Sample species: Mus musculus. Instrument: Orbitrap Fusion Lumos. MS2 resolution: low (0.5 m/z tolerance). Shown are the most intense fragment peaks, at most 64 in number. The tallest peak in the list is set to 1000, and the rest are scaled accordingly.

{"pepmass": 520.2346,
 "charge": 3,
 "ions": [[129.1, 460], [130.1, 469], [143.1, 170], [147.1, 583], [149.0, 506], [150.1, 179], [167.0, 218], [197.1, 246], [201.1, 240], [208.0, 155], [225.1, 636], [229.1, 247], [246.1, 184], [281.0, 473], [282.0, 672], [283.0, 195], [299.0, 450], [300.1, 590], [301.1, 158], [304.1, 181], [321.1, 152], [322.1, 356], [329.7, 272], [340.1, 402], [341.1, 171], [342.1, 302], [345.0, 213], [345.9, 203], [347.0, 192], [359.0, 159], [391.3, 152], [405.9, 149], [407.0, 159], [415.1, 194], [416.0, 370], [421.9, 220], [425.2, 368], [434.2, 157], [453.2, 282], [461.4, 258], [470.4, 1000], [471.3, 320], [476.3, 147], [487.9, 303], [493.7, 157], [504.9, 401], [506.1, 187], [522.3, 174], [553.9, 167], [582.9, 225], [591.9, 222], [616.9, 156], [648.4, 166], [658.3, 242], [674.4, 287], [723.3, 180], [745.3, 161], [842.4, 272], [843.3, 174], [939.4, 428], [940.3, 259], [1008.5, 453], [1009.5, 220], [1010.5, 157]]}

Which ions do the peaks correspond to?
{"147.1": "y1", "246.1": "y2", "434.2": "y4", "658.3": "y6", "329.7": "y6++", "745.3": "y7", "842.4": "y8", "421.9": "y8++", "553.9": "y10++", "723.3": "y13++", "229.1": "b2", "453.2": "b4", "129.1": "y1-H2O", "616.9": "y12-H3PO4++", "674.4": "y13-H3PO4++", "648.4": "b12-H2O++", "201.1": "a2", "522.3": "a5", "359.0": "b7-H3PO4++ or b6++", "504.9": "y10-H3PO4++ or y9++", "487.9": "precursor-H3PO4+++", "843.3": "y8 isotope"}

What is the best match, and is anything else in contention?
IDSHPS[Phospho]PSHSSTVK [high]

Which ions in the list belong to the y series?
y1, y2, y4, y6, y7, y8, y10 and y13.